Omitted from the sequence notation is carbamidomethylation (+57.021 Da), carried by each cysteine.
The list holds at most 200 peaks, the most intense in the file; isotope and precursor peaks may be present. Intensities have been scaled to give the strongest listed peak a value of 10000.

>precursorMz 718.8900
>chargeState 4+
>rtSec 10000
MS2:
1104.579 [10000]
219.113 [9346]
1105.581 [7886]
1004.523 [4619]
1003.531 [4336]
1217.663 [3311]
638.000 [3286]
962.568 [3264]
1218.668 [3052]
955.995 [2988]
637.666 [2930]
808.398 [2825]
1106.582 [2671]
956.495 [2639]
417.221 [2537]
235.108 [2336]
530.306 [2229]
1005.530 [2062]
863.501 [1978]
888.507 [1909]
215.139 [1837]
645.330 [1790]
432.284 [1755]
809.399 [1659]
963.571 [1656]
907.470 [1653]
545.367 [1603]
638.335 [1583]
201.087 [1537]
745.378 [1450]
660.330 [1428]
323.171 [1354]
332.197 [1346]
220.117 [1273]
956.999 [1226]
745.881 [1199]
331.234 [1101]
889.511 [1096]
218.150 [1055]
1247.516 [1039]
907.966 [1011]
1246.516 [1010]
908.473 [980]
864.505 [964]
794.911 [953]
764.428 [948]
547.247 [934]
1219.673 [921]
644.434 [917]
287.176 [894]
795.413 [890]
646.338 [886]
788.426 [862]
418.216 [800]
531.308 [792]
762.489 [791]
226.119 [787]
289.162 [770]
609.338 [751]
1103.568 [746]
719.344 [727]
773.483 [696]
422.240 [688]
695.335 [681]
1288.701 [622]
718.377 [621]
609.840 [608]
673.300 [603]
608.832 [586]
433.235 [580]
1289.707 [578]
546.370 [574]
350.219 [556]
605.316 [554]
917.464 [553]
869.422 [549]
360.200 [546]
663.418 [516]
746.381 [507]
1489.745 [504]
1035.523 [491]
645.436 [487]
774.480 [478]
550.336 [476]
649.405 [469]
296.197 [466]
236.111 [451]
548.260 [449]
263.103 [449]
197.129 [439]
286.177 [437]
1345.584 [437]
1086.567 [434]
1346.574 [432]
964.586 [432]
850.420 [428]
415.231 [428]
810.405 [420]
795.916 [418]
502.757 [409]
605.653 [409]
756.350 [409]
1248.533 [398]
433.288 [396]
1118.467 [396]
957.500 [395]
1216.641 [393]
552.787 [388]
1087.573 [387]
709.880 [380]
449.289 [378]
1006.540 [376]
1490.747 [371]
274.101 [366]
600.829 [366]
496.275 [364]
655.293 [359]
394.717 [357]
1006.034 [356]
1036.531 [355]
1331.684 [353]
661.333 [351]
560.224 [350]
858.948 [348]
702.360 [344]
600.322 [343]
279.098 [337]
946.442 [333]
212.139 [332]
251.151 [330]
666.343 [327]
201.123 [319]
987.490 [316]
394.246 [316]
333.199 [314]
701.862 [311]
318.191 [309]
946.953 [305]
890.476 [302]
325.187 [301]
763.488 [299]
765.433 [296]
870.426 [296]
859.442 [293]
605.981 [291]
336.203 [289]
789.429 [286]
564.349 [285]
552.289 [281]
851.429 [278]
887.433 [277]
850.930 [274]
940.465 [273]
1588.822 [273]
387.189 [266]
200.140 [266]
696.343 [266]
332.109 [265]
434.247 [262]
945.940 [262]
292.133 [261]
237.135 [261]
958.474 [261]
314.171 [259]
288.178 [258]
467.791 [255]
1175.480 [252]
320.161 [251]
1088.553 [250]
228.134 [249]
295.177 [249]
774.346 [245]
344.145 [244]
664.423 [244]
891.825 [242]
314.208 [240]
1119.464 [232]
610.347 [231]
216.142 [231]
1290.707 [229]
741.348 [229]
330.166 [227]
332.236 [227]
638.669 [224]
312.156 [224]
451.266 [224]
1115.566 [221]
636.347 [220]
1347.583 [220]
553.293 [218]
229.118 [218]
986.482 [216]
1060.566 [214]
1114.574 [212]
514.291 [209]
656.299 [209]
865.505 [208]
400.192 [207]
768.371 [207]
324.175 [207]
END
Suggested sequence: AEITVLHVVPPQVSADLVSEKLEEGGR
Match probability: 0.99
Molecular formula: C126H210N34O42
Precursor mass error: -1.1 ppm
Matched intensity: 33%
Bonds covered: 20 of 26
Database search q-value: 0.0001
Neutral mass: 2871.531 Da
Order not shown by the fragments: A1-E2, T4-V5, L6-H7, G25-R27
Annotated peaks: b2+ at 201.087, int. SAD at 274.101, a3+ at 286.177, y3+ at 289.162, int. VVP at 296.197, b3+ at 314.171, int. ITV at 314.208, int. PPQ at 323.171, int. PPQ M+1 at 324.175, int. PQV at 325.187, int. HVV at 336.203, int. VLH at 350.219, int. SADL at 387.189, y7++ at 394.717, y4-H2O+ at 400.192, int. VPPQ at 422.240, int. VLHV at 449.289, int. TVLH at 451.266, b5-H2O+ at 496.275, y9++ at 502.757, b5+ at 514.291, y5+ at 547.247, y10++ at 552.289, y11-NH3++ at 600.322, y17+++ at 605.316, y17+++ M+1 at 605.653, y11++ at 608.832, y11++ M+1 at 609.338, y11++ M+2 at 609.840, y11++ M+3 at 610.347, y18+++ at 637.666, y18+++ M+1 at 638.000, y18+++ M+2 at 638.335, y18+++ M+3 at 638.669, y6+ at 660.330, y6+ M+1 at 661.333, y12++ at 666.343, y13++ at 701.862, y13++ M+1 at 702.360, y14++ at 745.378, y14++ M+1 at 745.881, y14++ M+2 at 746.381, b7+ at 764.428, b7+ M+1 at 765.433, y7+ at 788.426, y7+ M+1 at 789.429, y15++ at 794.911, y15++ M+1 at 795.413, y15++ M+2 at 795.916, y16-NH3++ at 850.420, y16++ at 858.948, b8+ at 863.501, b8+ M+1 at 864.505, b8+ M+2 at 865.505, y17++ at 907.470, y17++ M+1 at 907.966, y17++ M+2 at 908.473, y8+ at 917.464, y18++ at 955.995, y18++ M+1 at 956.495, y18++ M+2 at 956.999, y18++ M+3 at 957.500, b9+ at 962.568, b9+ M+1 at 963.571, y9-H2O+ at 986.482, y10+ at 1103.568, y21-H2O++ at 1114.574, y11+ at 1216.641, y12+ at 1331.684, y14+ at 1489.745, y14+ M+1 at 1490.747, y15+ at 1588.822
Looks chimeric with: FAITDDEVLTLAK (2+, m/z 718.39): y2+ at 218.150, b2+ at 219.113, y3+ at 331.234, b3+ at 332.197, y4+ at 432.284, y5+ at 545.367, y6+ at 644.434, y8+ at 888.507, y9+ at 1003.531, y10+ at 1104.579, y11+ at 1217.663, y12+ at 1288.701

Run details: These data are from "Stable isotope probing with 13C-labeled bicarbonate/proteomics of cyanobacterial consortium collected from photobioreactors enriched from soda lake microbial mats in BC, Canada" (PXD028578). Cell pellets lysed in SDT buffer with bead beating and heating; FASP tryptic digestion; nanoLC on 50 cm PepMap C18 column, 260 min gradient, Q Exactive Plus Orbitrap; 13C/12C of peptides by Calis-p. Recorded for this sample: organism: cyanobacterial consortium (Candidatus Phormidium alkaliphilum with heterotrophic bacteria); material: cell pellet; treatment: 13C-bicarbonate (2% 13C); setting: stirred photobioreactor, 16:8 h light:dark. The digest was prepared with trypsin. The fragmentation method was HCD.